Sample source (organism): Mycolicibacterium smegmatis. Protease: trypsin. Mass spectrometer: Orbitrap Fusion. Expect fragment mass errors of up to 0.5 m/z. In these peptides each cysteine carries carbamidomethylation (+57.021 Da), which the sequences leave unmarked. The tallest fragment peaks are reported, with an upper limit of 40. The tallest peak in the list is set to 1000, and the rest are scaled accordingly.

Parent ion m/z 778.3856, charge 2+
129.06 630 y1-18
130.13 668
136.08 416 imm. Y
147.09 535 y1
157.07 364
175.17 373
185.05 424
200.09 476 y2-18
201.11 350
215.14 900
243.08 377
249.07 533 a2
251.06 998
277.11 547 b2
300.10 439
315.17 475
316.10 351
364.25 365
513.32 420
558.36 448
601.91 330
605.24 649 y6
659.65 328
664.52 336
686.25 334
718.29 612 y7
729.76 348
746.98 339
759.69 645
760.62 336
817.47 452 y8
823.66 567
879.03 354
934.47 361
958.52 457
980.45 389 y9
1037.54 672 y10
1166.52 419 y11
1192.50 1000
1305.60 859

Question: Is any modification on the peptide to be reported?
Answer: None to report.

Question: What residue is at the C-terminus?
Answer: Lysine, i.e. K.

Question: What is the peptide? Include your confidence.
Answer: EFLEGYVIGQDSAK
Est. probability: 0.99

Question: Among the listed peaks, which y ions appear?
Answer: y1, y6, y7, y8, y9, y10 and y11.